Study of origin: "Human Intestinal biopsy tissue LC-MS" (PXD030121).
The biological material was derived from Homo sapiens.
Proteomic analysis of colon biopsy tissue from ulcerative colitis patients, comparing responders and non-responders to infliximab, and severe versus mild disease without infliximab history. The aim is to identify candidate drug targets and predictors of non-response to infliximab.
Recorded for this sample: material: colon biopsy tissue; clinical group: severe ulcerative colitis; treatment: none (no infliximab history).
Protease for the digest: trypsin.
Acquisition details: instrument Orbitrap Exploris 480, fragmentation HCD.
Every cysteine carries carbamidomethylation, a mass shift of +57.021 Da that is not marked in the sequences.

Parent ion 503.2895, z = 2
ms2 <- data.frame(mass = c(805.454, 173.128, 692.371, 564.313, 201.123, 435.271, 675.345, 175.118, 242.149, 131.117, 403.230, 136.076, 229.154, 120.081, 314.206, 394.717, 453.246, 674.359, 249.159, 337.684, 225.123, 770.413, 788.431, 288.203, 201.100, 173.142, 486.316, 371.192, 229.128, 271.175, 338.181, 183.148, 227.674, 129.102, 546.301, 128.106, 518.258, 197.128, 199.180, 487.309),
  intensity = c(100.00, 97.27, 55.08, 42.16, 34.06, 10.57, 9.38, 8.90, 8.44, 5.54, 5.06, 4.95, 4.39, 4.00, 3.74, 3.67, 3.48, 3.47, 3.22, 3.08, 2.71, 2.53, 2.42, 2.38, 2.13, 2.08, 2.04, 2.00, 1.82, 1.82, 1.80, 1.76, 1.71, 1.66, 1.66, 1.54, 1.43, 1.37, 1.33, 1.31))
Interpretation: SILQEFIR
Confidence: 99%
Runners-up: none
Calculated monoisotopic mass: 1004.5655 Da | Mass error: -1.0 ppm | Explained intensity: 89% | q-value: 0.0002 | Protein match: Chloride anion exchanger (SLC26A3, P40879) | Location: 669-676 | Protein's organism: Homo sapiens | Residues whose order the peaks leave open: S1-I2
Peak assignments:
mz,ion
805.454,y6
173.128,a2
692.371,y5
564.313,y4
201.123,b2
435.271,y3
675.345,y5-NH3
175.118,y1
242.149,internal-LQ
403.230,y6++
120.081,F immonium
314.206,b3
394.717,y6-NH3++
674.359,y5-H2O
337.684,y5-H2O++
788.431,y6-NH3
288.203,y2
371.192,internal-LQE
271.175,y2-NH3
546.301,y4-H2O
518.258,internal-LQEF